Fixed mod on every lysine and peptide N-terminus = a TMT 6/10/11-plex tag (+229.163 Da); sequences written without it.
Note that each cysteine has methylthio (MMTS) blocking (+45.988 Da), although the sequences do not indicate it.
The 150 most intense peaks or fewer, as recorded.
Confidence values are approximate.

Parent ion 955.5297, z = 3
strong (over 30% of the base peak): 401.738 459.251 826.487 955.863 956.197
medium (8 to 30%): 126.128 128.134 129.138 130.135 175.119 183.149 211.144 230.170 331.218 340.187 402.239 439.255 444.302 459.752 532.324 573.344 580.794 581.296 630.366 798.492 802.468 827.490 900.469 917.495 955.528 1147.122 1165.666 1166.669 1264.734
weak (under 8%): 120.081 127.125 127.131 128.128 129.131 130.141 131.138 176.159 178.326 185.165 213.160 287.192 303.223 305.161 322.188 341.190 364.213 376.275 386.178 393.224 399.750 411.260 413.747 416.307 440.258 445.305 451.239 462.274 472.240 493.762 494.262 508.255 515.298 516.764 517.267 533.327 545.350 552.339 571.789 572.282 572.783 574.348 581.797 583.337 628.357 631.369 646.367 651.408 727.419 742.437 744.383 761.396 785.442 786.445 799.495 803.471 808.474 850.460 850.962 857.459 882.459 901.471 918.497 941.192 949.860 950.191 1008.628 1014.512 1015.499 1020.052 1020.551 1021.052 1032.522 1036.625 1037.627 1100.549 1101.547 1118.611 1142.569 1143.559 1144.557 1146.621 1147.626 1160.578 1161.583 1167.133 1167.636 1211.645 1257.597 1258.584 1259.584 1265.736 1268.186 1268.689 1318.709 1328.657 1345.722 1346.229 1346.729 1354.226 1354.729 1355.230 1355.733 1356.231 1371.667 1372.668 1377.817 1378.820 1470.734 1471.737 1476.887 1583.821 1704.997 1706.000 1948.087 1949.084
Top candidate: TLEGPVPLEVIVIDQN[Deamidated]DNRPIFR, confident
PTMs: deamidation on N16 | Molecular formula: C126[13C]4H211N32[15N]O39 | Calculated mass: 2863.5646 Da | Error: +0.9 ppm | Share of listed intensity explained: 78% | Cleavages seen: 18 of 22 | Order not fixed by the main ion series: P7-L8, I13-D14, N18-R19, P20-I21
Peaks accounted for:
b6: 826.49
y6^2: 401.74
y7^2: 459.25
internal-PLE: 340.19
y9^2: 580.79
y4: 532.32
b3: 573.34
prec^3: 955.53
b4: 630.37
b6 13C: 827.49
y6^2 13C: 402.24
a6: 798.49
y7^2 13C: 459.75
whole tag: 230.17
b1: 331.22
y9^2 13C: 581.30
y1: 175.12
b9: 1165.67
internal-VPLE: 439.26
y20^2 13C: 1147.12
y7: 917.50
internal-PL: 211.14
reporter ion: 130.14
b2: 444.30
reporter ion: 128.13
b10: 1264.73
b9 13C: 1166.67
y6: 802.47
internal-PL-CO: 183.15
y7-NH3: 900.47
reporter ion: 129.14
reporter ion: 126.13
reporter ion: 130.14
y8^2: 516.76
reporter ion: 129.13
reporter ion: 128.13
y6-NH3: 785.44
reporter ion: 127.13
b10 13C: 1265.74
a6 13C: 799.50
prec-NH3^3: 949.86
y9-NH3: 1143.56
reporter ion: 131.14
y17^2 13C: 1020.55
y4 13C: 533.33
y10-NH3: 1258.58
b14 13C: 1706.00
y9-NH3^2: 572.28
y20^2: 1146.62
y7 13C: 918.50
y9: 1160.58
a1: 303.22
b4 13C: 631.37
b8: 1036.63
prec-NH3^3 13C: 950.19
a3: 545.35
reporter ion: 127.13
b3 13C: 574.35
b5: 727.42
y8-NH3: 1015.50
y9-H2O^2: 571.79
internal-PLEVI: 552.34
b11: 1377.82
y12-NH3: 1470.73
a2: 416.31
y17^2: 1020.05
y11-NH3 13C: 1372.67
internal-PLE 13C: 341.19
y11-NH3: 1371.67
internal-PLEVIV: 651.41
b16 13C: 1949.08
b11 13C: 1378.82
y9-H2O: 1142.57
y9-NH3^2 13C: 572.78
y6 13C: 803.47
b8 13C: 1037.63
y9 13C: 1161.58
b14: 1705.00
y8^2 13C: 517.27
b12: 1476.89
b19^2 13C: 1167.64
internal-VI-CO: 185.17
y9-NH3 13C: 1144.56
imm F: 120.08
y12-NH3 13C: 1471.74
y17^2 13C2: 1021.05
y4-NH3: 515.30
b22^2 13C: 1346.23
internal-VPLE 13C: 440.26
y20^2 13C2: 1147.63
y14^2: 850.46
y7-NH3 13C: 901.47
b22^2: 1345.72
b6-H2O: 808.47
y14^2 13C: 850.96
y6-NH3 13C: 786.45
y13-NH3: 1583.82
y9^2 13C2: 581.80
y8-H2O: 1014.51
y2: 322.19
y2-NH3: 305.16
a8: 1008.63
b19^2: 1167.13
b22^2 13C2: 1346.73
y8: 1032.52
y10-H2O: 1257.60
y6-NH3^2: 393.22
internal-VI: 213.16
y10-NH3 13C: 1259.58
b16: 1948.09
b2 13C: 445.31
internal-DNR: 386.18
y12^2: 744.38
y8-NH3^2: 508.26

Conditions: Organism: Mus musculus. Conditions of this sample: strain: C57BL/6J; material: quadriceps muscle; extract: TiO2 phosphopeptide enrichment (acetyl-lysine flow-through); sex: female; mixed groups: young, aged, aged + Corylin, pooled reference. The proteins underwent trypsin digestion. Note that the instrument was Orbitrap Fusion Lumos.